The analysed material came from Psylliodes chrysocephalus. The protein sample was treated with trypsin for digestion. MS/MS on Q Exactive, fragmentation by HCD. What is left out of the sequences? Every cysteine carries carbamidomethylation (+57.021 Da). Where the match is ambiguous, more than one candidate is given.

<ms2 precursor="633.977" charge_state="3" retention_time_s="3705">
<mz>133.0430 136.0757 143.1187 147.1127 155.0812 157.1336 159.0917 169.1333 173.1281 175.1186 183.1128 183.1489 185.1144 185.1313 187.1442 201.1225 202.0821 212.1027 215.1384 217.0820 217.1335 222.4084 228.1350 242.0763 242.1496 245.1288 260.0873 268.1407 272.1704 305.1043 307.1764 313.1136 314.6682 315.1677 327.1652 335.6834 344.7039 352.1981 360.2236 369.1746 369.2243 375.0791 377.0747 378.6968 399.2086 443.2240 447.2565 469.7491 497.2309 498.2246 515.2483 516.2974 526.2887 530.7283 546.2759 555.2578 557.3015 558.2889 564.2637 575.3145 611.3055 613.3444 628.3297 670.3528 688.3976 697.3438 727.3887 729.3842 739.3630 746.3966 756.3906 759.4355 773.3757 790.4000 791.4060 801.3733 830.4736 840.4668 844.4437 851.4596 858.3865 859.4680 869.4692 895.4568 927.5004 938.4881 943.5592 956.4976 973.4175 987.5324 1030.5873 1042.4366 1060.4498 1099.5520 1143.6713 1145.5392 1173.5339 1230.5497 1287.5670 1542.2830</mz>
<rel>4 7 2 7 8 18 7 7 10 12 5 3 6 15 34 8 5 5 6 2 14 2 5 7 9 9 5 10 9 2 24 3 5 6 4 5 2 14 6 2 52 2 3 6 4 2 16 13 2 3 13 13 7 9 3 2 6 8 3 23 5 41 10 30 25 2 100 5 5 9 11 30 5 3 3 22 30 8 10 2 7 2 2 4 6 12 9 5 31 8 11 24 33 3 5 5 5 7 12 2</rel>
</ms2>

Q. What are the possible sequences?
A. [-17.0265]-QRPTFGMGDSLGGPFPPR
Est. probability: 99%
Other candidates: n/a

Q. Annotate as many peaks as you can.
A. 175.1186 y1; 272.1704 y2; 369.2243 y3; 185.1144 y3²⁺; 516.2974 y4; 613.3444 y5; 307.1764 y5²⁺; 335.6834 y6²⁺; 727.3887 y7; 840.4668 y8; 927.5004 y9; 1099.5520 y11; 268.1407 b2; 801.3733 b7; 858.3865 b8; 973.4175 b9; 1060.4498 b10; 530.7283 b10²⁺; 1173.5339 b11; 1230.5497 b12; 1287.5670 b13; 352.1981 y3-NH3; 1042.4366 b10-H2O; 773.3757 a7; 1145.5392 a11; 155.0812 int(GP); 173.1281 int(SL-CO); 183.1128 int(SL-H2O); 201.1225 int(SL); 212.1027 int(GGP); 217.1335 int(PF-CO); 228.1350 int(LGG); 242.0763 int(GDS-H2O); 245.1288 int(PF); 260.0873 int(GDS); 315.1677 int(SLGG)
Likely co-fragmented peptide: TIGSQLDSIQLSIFSHR/3 at m/z 634.67, with 215.1384 b2; 399.2086 y3; 546.2759 y4; 746.3966 y6; 987.5324 y8